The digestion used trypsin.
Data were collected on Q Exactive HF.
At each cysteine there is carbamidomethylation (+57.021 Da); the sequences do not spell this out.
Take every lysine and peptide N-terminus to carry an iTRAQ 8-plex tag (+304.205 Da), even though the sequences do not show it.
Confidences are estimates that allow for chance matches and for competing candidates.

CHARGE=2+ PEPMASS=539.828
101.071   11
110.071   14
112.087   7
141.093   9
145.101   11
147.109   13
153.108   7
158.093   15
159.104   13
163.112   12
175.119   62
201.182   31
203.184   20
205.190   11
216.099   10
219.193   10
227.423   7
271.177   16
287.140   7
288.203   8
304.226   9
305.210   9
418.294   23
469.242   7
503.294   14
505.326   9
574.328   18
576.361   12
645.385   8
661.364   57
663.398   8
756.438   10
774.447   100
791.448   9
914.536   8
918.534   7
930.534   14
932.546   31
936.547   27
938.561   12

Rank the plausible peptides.
LSASQIR - 0.99

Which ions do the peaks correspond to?
- 101.07: immonium Q
- 112.09: immonium R-NH3
- 158.09: y1-NH3+
- 175.12: y1+
- 271.18: y2-NH3+
- 288.20: y2+
- 305.21: cleaved tag
- 418.29: b1+
- 503.29: y4+
- 505.33: b2+
- 574.33: y5+
- 576.36: b3+
- 645.39: b4-H2O+
- 661.36: y6+
- 663.40: b4+
- 791.45: b5+